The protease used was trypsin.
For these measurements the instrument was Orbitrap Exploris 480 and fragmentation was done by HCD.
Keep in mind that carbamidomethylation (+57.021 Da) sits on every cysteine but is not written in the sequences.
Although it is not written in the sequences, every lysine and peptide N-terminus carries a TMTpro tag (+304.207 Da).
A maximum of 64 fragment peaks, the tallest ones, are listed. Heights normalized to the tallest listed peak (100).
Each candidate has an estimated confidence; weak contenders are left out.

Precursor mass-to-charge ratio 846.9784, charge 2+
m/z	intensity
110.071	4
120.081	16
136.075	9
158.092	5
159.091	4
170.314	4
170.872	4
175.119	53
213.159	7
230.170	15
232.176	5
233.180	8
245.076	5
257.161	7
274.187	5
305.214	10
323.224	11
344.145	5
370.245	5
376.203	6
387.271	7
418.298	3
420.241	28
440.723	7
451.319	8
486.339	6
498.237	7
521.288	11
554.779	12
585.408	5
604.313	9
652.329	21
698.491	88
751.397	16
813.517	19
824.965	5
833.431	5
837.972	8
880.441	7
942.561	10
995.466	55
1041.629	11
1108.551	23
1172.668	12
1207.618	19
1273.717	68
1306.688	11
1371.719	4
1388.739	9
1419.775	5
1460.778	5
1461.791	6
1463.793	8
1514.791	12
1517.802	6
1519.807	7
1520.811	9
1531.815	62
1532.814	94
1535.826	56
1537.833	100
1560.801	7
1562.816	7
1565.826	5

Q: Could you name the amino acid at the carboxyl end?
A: It is arginine (R).

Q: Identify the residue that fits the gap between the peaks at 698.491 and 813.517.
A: Gap of 115.026 observed, consistent with residue mass 115.027 for aspartate (D).

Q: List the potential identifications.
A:
  DTMVEDLVVLVR (confident)

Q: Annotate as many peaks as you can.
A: 175.119 y1, 274.187 y2, 387.271 y3, 486.339 y4, 585.408 y5, 698.491 y6, 813.517 y7, 942.561 y8, 1041.629 y9, 1172.668 y10, 1273.717 y11, 420.241 b1, 521.288 b2, 652.329 b3, 751.397 b4, 880.441 b5, 995.466 b6, 1108.551 b7, 1207.618 b8, 1306.688 b9, 1419.775 b10, 158.092 y1-NH3, 257.161 y2-NH3, 370.245 y3-NH3, 837.972 prec-H2O²⁺, 213.159 internal LV, 245.076 internal ED, 344.145 internal VED, 305.214 cleaved tag

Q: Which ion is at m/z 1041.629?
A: The ion at m/z 1041.629 is y9, corresponding to the last 9 residues (VEDLVVLVR), charge 1+.